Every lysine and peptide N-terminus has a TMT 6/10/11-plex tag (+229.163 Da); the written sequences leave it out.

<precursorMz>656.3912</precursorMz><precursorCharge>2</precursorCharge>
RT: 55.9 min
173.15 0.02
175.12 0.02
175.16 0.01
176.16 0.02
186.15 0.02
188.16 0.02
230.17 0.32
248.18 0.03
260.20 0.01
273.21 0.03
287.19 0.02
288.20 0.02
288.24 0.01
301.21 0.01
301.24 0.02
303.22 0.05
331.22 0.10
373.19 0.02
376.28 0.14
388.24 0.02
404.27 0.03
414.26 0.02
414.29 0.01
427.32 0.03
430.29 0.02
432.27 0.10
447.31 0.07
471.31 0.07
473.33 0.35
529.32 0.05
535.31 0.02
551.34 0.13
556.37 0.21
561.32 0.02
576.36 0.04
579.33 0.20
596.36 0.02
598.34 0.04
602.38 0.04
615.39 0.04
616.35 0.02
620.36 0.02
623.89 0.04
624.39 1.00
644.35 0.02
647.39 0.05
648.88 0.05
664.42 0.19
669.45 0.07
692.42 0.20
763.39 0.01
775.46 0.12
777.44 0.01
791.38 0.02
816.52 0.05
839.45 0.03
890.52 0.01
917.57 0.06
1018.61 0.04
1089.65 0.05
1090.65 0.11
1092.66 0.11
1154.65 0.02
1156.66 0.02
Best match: TTFIM[Oxidation]PK (confidence 99%)
PTMs: oxidation on M5
Theoretical neutral mass: 1310.7674 Da
Error: +0.3 ppm
Matched intensity: 73%
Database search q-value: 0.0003
Species: Drosophila melanogaster
Observed mass: 1310.768 Da
Order taken from the database: none
Marked peaks:
tag ion 230.17
a1 303.22
b1 331.22
y1 376.28
a2 404.27
b2-H2O 414.26
b2 432.27
y2 473.33
a3 551.34
y3-CH4SO 556.37
b3-H2O 561.32
b3 579.33
y3 620.36
p-CH4SO++ 624.39
p-H2O++ 647.39
a4 664.42
y4-CH4SO 669.45
b4 692.42
b5-CH4SO 775.46
y5-CH4SO 816.52
b5 839.45
y6-CH4SO 917.57

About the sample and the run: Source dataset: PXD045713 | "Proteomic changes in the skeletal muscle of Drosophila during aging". Sample: Drosophila melanogaster. The sample: run type: fraction series; strain: w1118; material: thorax (skeletal muscle), male; mixed conditions: age 1 week and 8 weeks; fraction: 13. Proteolysis was carried out with trypsin. Instrument used: Orbitrap Fusion. Fragmentation used: HCD.